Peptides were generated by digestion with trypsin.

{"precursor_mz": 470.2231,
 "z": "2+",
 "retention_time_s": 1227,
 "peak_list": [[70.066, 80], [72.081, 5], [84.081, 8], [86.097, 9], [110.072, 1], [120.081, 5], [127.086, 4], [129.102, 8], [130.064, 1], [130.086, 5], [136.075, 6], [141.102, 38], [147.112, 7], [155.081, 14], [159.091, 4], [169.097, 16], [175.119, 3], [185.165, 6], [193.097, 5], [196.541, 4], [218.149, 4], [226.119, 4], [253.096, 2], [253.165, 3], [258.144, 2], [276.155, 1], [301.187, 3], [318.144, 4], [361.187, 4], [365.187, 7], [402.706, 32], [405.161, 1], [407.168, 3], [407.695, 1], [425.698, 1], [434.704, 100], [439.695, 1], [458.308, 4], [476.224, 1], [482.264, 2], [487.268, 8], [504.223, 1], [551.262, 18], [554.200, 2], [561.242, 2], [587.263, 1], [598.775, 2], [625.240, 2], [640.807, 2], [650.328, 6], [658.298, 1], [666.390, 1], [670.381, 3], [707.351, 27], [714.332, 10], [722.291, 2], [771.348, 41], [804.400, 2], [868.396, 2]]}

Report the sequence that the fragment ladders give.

The neutral mass is 938.432 Da for the 2+ precursor at m/z 470.2231.

The y series goes from the C-terminus, and its starting value is water plus a proton (19.018):
y1 147.112: +128.094 = K
y2 218.149: +71.037 = A
y3 365.187: +147.038 = M(+15.99)
y4 551.262: +186.075 = W
y5 714.332: +163.070 = Y
y6 771.348: +57.016 = G
y7 868.396: +97.048 = P
Difference between MH+ and the last y ion: 71.04 = A

b series (read from the N-terminus; start 1.007, a proton):
b2 169.097: +168.090 = possibly A + P
b3 226.119: +57.022 = G
b? 722.291: +496.172 = a gap (residues unknown)
Remaining mass between the last b ion and MH+ - H2O: 199.14 = possibly A + K

The peptide matched here is APGYWM[Oxidation]AK; its mass is calculated as 938.432 Da.

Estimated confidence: very strong
Annotated peaks: 70.066 (imm. P) | 84.081 (imm. K-NH3) | 127.086 (internal PG-CO) | 129.102 (y1-H2O) | 130.086 (y1-NH3) | 136.075 (imm. Y) | 141.102 (a2) | 147.112 (y1) | 155.081 (internal PG) | 159.091 (imm. W) | 169.097 (b2) | 218.149 (y2) | 226.119 (b3) | 301.187 (y3-CH4SO) | 318.144 (internal PGY) | 365.187 (y3) | 402.706 (y7-CH4SO++) | 405.161 (internal WM[Oxidation]A) | 407.168 (internal GYW) | 434.704 (y7++) | 487.268 (y4-CH4SO) | 504.223 (internal PGYW) | 551.262 (y4) | 650.328 (y5-CH4SO) | 658.298 (b6-CH4SO) | 707.351 (y6-CH4SO) | 714.332 (y5) | 722.291 (b6) | 771.348 (y6) | 804.400 (y7-CH4SO) | 868.396 (y7)